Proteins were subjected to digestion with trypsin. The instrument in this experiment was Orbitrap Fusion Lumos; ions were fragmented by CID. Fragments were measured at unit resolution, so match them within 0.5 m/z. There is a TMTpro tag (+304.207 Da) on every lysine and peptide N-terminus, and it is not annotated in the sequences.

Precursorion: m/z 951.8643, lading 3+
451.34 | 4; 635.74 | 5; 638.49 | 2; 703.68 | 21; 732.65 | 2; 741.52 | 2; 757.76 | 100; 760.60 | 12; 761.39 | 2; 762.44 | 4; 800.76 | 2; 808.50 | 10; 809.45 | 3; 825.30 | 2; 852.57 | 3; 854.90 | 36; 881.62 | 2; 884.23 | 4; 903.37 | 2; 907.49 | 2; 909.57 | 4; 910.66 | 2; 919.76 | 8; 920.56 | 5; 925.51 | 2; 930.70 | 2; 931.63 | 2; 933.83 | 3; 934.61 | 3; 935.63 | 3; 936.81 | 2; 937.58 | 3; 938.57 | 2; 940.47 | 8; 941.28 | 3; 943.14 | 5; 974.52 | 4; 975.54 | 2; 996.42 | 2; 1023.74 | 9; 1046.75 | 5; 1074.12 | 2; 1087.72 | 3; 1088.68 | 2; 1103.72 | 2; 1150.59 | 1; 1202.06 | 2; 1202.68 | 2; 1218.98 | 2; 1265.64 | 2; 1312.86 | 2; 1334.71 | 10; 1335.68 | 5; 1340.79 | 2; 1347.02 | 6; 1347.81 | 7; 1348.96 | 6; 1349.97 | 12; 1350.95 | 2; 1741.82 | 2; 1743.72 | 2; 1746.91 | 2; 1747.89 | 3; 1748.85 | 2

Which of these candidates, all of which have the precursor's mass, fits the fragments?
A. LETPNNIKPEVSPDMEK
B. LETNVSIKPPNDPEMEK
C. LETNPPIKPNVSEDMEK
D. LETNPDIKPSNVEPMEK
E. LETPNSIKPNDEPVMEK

Choice D, LETNPDIKPSNVEPMEK. Per candidate, the matched b and y ions number 8 for A, 7 for B, 6 for C, 18 for D and 8 for E.

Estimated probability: 99%
Labelled peaks:
451.34: y1
760.60: b8(2+)
762.44: b4
808.50: y4
809.45: y4 M+1
852.57: b10(2+)
884.23: y10(2+)
909.57: b11(2+)
931.63: y11-H2O(2+)
937.58: y5
938.57: y5 M+1
940.47: y11(2+)
974.52: b6
975.54: b6 M+1
1023.74: b13(2+)
1046.75: y13(2+)
1087.72: b7
1088.68: b7 M+1
1103.72: y14(2+)
1150.59: y7
1202.06: b16(2+)
1334.71: y9
1335.68: y9 M+1